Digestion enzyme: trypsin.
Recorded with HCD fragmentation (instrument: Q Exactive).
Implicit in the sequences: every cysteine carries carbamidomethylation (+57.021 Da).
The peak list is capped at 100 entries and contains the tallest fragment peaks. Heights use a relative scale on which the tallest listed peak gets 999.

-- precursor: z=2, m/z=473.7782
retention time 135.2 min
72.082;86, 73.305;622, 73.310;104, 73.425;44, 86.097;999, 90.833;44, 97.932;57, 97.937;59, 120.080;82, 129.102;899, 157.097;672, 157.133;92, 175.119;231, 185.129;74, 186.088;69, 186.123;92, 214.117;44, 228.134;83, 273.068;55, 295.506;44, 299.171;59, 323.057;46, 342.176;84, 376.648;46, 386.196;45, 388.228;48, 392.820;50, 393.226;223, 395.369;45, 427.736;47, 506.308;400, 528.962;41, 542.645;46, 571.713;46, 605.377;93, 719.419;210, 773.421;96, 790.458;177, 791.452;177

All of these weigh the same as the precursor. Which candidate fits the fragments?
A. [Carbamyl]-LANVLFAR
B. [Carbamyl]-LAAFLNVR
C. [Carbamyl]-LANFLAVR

Which one? A, [Carbamyl]-LANVLFAR.

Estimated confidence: 90%
Ions assigned: imm(V) = 72.082; imm(L/I) = 86.097; imm(F) = 120.080; a1 = 129.102; b1 = 157.097; y1 = 175.119; internal-AN = 186.088; internal-NV-CO = 186.123; internal-NV = 214.117; b2 = 228.134; b3 = 342.176; y3 = 393.226; y4 = 506.308; y5 = 605.377; y6 = 719.419; y7 = 790.458